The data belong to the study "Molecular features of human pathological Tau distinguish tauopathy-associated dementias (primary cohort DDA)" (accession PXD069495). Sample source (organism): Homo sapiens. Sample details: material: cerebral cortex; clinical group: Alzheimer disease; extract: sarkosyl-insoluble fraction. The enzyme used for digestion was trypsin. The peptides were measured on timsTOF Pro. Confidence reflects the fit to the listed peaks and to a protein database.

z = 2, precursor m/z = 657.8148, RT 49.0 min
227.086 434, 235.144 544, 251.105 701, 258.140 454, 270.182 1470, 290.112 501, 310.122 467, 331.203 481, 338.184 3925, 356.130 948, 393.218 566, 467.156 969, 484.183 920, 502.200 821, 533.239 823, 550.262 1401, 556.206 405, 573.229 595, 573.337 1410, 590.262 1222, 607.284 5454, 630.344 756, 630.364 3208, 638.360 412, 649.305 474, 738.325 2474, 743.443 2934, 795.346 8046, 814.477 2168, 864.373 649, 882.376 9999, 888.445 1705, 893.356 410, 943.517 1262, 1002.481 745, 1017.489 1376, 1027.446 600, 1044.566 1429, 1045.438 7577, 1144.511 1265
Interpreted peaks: y2 +YR at 338.184, y4 +PD at 550.262, y5 +G at 607.284, y6 +M at 738.325, y7 +G at 795.346, y8 +S at 882.376, y9 +Y at 1045.438, y10 +V at 1144.511, b3 +GLV at 270.182, y4-NH3 at 533.239, y5-NH3 at 590.262, y8-H2O at 864.373, p-NH3++ at 649.305, internal YS at 251.105
Likeliest peptide: GLVYSGMGPDYR, 99%
Modified residues: none; Elemental formula: C58H87N15O18S; Monoisotopic mass: 1313.6074 Da; Mass error: +5.8 ppm; Share of listed intensity explained: 63%; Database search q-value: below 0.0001; From protein: Proteasome subunit alpha type-2 (PSMA2, P25787); Species: Homo sapiens; Cleavage: one end was not made by the enzyme